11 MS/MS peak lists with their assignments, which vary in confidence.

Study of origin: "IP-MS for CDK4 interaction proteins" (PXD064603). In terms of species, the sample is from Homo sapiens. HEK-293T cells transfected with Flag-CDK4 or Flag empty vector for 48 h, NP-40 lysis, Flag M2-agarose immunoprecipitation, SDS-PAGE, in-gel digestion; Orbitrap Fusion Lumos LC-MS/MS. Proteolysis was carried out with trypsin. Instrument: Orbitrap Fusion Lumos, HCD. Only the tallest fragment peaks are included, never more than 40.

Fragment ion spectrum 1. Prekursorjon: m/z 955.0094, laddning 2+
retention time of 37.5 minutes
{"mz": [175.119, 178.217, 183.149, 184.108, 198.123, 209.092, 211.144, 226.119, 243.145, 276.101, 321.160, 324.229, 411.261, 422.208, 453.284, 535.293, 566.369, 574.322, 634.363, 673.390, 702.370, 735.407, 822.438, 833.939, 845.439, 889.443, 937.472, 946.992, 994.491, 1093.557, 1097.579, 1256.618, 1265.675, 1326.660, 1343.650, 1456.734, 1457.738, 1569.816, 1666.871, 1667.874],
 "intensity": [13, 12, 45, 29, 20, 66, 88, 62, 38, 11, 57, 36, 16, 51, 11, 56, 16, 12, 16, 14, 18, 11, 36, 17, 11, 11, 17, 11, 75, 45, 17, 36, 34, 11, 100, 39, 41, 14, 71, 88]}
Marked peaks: 183.149 int PL-CO, 211.144 int PL, 226.119 b2-NH3, 243.145 b2, 276.101 int TC[Propionamide], 321.160 y2, 324.229 int PLI, 411.261 int PLIS, 422.208 y3, 453.284 b4, 535.293 y4, 566.369 b5, 574.322 int PLISY, 634.363 y5, 673.390 int PLISYV, 735.407 y6, 822.438 y7, 833.939 y15^2+, 937.472 y8, 994.491 y9, 1093.557 y10, 1256.618 y11, 1343.650 y12, 1456.734 y13, 1457.738 y13 13C, 1569.816 y14, 1666.871 y15, 1667.874 y15 13C
Peptide matches: {"NKPLISYVGDSTVLTC[Propionamide]K": "more likely than not"}

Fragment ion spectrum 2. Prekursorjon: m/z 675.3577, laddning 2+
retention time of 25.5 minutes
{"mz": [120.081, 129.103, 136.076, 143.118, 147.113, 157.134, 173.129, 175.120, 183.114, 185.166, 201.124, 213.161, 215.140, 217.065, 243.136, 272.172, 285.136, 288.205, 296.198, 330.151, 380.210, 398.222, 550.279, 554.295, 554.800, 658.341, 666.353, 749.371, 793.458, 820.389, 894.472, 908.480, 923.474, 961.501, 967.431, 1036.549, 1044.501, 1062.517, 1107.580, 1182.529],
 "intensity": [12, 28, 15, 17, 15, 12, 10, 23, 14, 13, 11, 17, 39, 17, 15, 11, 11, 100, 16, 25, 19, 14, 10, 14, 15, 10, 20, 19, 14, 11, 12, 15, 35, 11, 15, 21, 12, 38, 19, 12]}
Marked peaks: none made
Peptide matches: unidentified

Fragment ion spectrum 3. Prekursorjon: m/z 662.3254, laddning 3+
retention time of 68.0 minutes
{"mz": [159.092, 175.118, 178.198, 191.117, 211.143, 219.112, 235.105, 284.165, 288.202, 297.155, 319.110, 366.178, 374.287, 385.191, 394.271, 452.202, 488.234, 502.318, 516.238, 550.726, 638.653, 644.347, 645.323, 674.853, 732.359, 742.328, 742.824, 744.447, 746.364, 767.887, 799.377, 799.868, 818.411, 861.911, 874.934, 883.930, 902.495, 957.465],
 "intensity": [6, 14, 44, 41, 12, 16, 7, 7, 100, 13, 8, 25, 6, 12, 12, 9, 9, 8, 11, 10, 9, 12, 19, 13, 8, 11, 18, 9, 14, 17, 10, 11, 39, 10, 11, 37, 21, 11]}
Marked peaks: 191.117 a2, 219.112 b2, 502.318 y4, 674.853 y11^2+, 732.359 y12^2+, 744.447 y6, 767.887 y13^2+, 818.411 y14^2+, 874.934 y15-H2O^2+, 883.930 y15^2+, 957.465 y16^2+
Peptide matches: {"AFMTADLPNELIELLEK + a calcium ion in place of two protons (+37.947 Da) (site open)": "highly likely"}

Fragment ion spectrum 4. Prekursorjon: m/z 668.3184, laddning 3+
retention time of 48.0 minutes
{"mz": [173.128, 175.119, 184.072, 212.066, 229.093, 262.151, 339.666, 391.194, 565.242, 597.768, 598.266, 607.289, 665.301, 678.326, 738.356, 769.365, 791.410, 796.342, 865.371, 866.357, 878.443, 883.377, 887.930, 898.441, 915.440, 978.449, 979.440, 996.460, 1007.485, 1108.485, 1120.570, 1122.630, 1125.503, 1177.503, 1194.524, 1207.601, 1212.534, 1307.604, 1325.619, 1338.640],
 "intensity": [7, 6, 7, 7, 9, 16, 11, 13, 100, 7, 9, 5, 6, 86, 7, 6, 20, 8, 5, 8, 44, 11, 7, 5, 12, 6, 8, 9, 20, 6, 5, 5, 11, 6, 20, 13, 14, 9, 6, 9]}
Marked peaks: 175.119 y1, 212.066 b2-NH3, 229.093 b2, 262.151 y2, 339.666 y5^2+, 391.194 y3, 565.242 y4, 597.768 b11-H2O^2+, 598.266 b11-H2O^2+ 13C, 665.301 b6, 678.326 y5, 738.356 y12^2+, 791.410 y6, 796.342 b7, 865.371 b8-H2O, 878.443 y7, 883.377 b8, 887.930 y15^2+, 978.449 b9-H2O, 979.440 b9-NH3, 996.460 b9, 1007.485 y8, 1108.485 b10-NH3, 1120.570 y9, 1125.503 b10, 1194.524 b11-H2O, 1207.601 y10, 1212.534 b11, 1307.604 b12-H2O, 1325.619 b12, 1338.640 y11
Peptide matches: {"NNDALHMSLESLIC[Propionamide]ESR": "highly likely"}
Elemental formula: C81H135N25O30S2 | Precursor mass error: +4.3 ppm | Bonds covered: 13 of 16 | Residues whose order the peaks leave open: D3-L5

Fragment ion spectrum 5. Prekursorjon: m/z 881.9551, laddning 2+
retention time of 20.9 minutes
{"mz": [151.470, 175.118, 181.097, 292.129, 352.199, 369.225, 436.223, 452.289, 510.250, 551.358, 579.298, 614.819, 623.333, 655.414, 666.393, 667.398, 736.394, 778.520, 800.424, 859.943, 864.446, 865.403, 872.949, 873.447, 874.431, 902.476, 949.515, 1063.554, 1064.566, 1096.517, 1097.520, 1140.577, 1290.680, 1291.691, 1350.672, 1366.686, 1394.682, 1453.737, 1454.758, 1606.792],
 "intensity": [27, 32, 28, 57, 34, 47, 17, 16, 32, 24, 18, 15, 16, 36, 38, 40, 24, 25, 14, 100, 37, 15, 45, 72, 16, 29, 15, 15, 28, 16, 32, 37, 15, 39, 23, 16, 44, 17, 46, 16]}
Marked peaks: 175.118 y1, 292.129 b2, 352.199 y3-NH3, 369.225 y3, 666.393 y6, 667.398 y6 13C, 872.949 p-NH3^2+, 873.447 p-NH3^2+ 13C, 949.515 y9-NH3, 1096.517 b10, 1097.520 b10 13C, 1290.680 y13-NH3, 1291.691 y13-NH3 13C
Peptide matches: {"YQYGGLNSGRPVTPPR at M+1": "highly likely"}
Elemental formula: C78H120N24O23 | Bonds covered: 4 of 15 | Residues whose order the peaks leave open: Y1-Q2, Y3-R10, P11-T13

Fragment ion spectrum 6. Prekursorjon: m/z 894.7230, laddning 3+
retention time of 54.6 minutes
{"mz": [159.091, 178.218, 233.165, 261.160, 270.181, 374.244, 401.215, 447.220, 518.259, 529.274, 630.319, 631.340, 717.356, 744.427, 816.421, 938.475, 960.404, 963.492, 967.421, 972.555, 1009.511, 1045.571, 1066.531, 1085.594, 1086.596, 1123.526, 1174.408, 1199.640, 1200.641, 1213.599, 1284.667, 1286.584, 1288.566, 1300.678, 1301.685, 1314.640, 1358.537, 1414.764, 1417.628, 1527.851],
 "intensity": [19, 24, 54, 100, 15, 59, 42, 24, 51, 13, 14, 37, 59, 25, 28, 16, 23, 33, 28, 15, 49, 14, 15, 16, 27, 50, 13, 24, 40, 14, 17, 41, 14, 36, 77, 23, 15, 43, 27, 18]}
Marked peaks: 159.091 imm(W), 261.160 y2, 1009.511 y8, 1174.408 b10, 1358.537 b12
Peptide matches: {"SEQEEYEAEGIAWEPVQYFNNK with a sodium ion in place of a proton (+21.982 Da) (unlocalised)": "less likely"}

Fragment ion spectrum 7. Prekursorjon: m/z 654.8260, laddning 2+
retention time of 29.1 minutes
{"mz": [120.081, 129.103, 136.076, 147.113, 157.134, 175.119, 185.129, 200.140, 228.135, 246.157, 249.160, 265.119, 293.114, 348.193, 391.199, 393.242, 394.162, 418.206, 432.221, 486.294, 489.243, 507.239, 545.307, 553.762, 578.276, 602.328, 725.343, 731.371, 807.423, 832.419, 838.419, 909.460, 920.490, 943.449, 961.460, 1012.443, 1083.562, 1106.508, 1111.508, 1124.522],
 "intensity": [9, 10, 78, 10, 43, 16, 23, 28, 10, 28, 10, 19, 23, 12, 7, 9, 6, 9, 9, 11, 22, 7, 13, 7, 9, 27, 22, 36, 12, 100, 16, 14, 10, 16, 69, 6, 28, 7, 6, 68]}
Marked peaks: 136.076 imm(Y), 157.134 a2, 175.119 y1, 185.129 b2, 246.157 y2, 265.119 int YE-CO, 293.114 int YE, 348.193 b3, 394.162 int YET, 418.206 y3, 489.243 y4, 553.762 y9-H2O^2+, 602.328 y5, 731.371 y6, 832.419 y7, 943.449 y8-H2O, 961.460 y8, 1106.508 y9-H2O, 1124.522 y9
Peptide matches: {"ALYETELAD[Carbamidomethyl]AR": "highly likely"}
Elemental formula: C56H89N15O21 | Precursor mass error: +1.3 ppm | Bonds covered: 9 of 10 | Residues whose order the peaks leave open: A1-L2

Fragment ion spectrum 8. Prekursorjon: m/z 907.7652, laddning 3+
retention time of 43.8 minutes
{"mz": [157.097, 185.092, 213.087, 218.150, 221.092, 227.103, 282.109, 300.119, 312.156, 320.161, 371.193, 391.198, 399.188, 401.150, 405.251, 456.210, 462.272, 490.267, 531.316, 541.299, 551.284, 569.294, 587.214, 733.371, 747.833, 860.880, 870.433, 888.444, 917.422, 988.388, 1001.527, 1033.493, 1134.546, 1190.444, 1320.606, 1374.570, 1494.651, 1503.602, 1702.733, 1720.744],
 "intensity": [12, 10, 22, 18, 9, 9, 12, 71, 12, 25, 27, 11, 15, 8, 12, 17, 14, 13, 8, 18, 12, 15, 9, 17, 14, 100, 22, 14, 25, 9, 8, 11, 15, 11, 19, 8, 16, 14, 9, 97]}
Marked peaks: 157.097 a2, 185.092 b2, 213.087 int PD, 218.150 y2, 221.092 int YG, 227.103 int PE, 282.109 b3-H2O, 300.119 b3, 312.156 int PDV, 320.161 int YGV, 371.193 a4, 391.198 int GLYG, 399.188 b4, 401.150 int PEC[Propionamide], 456.210 b5, 531.316 y5, 541.299 a6, 551.284 b6-H2O, 569.294 b6, 587.214 int PEC[Propionamide]GE, 733.371 y7, 747.833 y13^2+, 860.880 y15^2+, 870.433 y8, 888.444 b9, 917.422 y16^2+, 1001.527 b10, 1033.493 y9, 1134.546 y10, 1320.606 y12, 1494.651 y13, 1702.733 y15-H2O, 1720.744 y15
Peptide matches: {"SPDVGLYGVIPEC[Propionamide]GETYHSDLAEAK": "highly likely"}
Elemental formula: C119H181N29O42S | Precursor mass error: +3.6 ppm | Bonds covered: 15 of 24 | Residues whose order the peaks leave open: S1-P2, Y7-V9, P11-E12, G14-E15, S19-D20, L21-E23, A24-K25

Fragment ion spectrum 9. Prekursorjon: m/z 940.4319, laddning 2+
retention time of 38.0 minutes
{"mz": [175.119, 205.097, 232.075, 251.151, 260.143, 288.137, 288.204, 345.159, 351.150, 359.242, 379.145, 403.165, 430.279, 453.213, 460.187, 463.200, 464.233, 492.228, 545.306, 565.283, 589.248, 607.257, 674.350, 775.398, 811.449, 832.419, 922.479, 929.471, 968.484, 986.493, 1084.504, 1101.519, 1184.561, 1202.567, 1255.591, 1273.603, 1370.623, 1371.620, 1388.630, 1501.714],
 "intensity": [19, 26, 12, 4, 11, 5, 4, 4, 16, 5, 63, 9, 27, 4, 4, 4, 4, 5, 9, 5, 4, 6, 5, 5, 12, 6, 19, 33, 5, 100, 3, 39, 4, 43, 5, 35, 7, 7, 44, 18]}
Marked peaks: 175.119 y1, 288.204 y2, 351.150 a3, 359.242 y3, 379.145 b3, 430.279 y4, 464.233 a4, 492.228 b4, 545.306 y5, 589.248 b5-H2O, 607.257 b5, 674.350 y6, 775.398 y7, 832.419 y8, 929.471 y9, 968.484 y10-H2O, 986.493 y10, 1084.504 y11-NH3, 1101.519 y11, 1184.561 y12-H2O, 1202.567 y12, 1255.591 y13-H2O, 1273.603 y13, 1370.623 y14-H2O, 1371.620 y14-H2O 13C, 1388.630 y14, 1501.714 y15
Peptide matches: {"[Carbamyl]-FGMLDATDGPGTEDAALR": "about even"}

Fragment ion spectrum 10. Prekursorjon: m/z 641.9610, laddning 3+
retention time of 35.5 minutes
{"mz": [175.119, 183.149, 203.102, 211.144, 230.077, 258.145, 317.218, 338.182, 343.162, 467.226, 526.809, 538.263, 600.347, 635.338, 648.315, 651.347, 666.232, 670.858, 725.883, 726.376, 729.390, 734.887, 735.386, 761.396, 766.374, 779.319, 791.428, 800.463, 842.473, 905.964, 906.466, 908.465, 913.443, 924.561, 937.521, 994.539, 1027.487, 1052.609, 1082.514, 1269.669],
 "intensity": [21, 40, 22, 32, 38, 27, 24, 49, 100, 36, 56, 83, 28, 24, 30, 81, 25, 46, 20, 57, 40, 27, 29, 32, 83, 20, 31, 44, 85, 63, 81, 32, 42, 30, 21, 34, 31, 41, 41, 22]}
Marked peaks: 175.119 y1, 338.182 y2, 467.226 y3, 538.263 y4, 651.347 y5, 666.232 b5-NH3, 766.374 y6, 779.319 b6-NH3, 913.443 y7, 1027.487 y8
Peptide matches: {"QNEHC[Propionamide]LTNFDLAEYR": "more likely than not"}

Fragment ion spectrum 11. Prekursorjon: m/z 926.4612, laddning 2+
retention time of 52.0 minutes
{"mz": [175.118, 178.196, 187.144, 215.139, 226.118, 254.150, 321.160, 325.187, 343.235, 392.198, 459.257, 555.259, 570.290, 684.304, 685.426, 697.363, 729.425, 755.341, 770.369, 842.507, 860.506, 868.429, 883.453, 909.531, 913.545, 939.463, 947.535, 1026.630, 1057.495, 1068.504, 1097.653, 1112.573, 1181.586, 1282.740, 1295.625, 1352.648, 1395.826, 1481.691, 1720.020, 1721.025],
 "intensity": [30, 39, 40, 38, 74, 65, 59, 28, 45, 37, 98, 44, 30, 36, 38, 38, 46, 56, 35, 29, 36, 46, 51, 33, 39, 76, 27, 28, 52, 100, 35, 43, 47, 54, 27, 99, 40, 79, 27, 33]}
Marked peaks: 187.144 a2, 215.139 b2, 254.150 b3-H2O, 321.160 y2, 392.198 y3, 555.259 y4, 684.304 y5, 755.341 y6, 868.429 y7, 939.463 y8, 1068.504 y9, 1181.586 y10, 1295.625 y11, 1352.648 y12, 1481.691 y13
Peptide matches: {"LTGVEGNLEALAEYAC[Propionamide]K": "more likely than not"}